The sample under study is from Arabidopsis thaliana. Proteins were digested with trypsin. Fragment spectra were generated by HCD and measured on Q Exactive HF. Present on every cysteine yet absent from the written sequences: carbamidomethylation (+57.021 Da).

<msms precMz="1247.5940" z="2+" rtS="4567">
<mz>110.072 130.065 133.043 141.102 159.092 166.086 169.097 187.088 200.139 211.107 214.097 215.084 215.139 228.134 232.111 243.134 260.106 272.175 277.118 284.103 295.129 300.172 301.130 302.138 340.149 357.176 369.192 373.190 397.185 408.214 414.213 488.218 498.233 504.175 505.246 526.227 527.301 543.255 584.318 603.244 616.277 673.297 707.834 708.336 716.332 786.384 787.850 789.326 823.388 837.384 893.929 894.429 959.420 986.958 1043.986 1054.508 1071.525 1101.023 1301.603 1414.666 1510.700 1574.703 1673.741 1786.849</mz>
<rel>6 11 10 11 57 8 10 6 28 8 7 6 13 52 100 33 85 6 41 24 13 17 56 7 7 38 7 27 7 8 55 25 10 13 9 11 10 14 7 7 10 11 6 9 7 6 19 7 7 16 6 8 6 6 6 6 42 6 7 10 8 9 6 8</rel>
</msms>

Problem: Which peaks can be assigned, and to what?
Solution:
y1+ +F 166.086
y2+ +E 295.129
y3+ +L 408.214
y5+ +WN 708.336
b2+ +CV 260.106
b3+ +L 373.190
b4+ +D 488.218
b5+ +Q 616.277
b6+ +G 673.297
b7+ +I 786.384
b9+ +ER 1071.525
b14+ 1574.703
b14++ 787.850
b15++ +V 837.384
b16+ +L 1786.849
b16++ 893.929
b17++ +W 986.958
b18++ +N 1043.986
y2-H2O+ 277.118
b9-NH3+ 1054.508
b14-CH4SO+ 1510.700
a1+ 133.043
a2+ 232.111
internal NL-CO 200.139
internal IE-CO 215.139
internal NL 228.134
internal IE 243.134
internal LW-CO 272.175
internal LW 300.172
internal WN 301.130
internal LDQ 357.176
internal LWN 414.213
internal PSM(ox)GD 504.175
internal LWNL 527.301
internal WNLE 543.255
internal PSM(ox)GDV 603.244
imm(W) 159.092
b16++ isotope 894.429

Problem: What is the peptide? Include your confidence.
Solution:
1. CVLDQGIERPSM(ox)GDVLWNLEF (probable, 95%)

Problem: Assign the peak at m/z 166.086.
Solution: The ion y1+ gives the peak at m/z 166.086; it corresponds to the last residue (F), charge 1+.